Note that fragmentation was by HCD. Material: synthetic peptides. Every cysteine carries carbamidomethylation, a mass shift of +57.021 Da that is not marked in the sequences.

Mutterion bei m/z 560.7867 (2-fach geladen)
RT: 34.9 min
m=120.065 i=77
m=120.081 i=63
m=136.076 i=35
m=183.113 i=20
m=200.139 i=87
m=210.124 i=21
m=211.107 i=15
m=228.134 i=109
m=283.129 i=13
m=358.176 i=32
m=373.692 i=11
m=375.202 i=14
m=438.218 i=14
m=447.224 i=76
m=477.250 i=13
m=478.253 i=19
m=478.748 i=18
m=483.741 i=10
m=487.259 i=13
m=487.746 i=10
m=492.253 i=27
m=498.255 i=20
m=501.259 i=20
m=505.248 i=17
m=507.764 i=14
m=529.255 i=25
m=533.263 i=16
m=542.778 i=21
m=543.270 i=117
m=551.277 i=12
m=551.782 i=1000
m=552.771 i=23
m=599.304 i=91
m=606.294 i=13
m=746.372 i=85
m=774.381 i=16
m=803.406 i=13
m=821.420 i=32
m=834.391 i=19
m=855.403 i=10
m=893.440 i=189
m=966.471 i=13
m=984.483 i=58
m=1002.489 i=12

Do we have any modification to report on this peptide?
No modifications to list.

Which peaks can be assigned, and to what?
precursor-H2O++ 551.782, y7 893.440, b2 228.134, y5 599.304, a2 200.139, y6 746.372, y1 120.065, y7++ 447.224, immonium F 120.081, b8-NH3 984.483, immonium Y 136.076, b3-NH3 358.176, b7-NH3 821.420, b8-H2O++ 492.253, b2-H2O 210.124, b8++ 501.259, y4 498.255, b4-NH3 505.248, b2-NH3 211.107, b3 375.202, y7-H2O++ 438.218, y2 283.129, b5-NH3 606.294, y6++ 373.692

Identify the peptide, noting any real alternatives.
QVFFTKSYT
Estimated probability: 99%
Other candidates: none

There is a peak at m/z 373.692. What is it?
For m/z 373.692, the assignment is y6++: the last 6 residues (FTKSYT), charge 2+.

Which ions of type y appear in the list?
y1, y2, y4, y5, y6 and y7.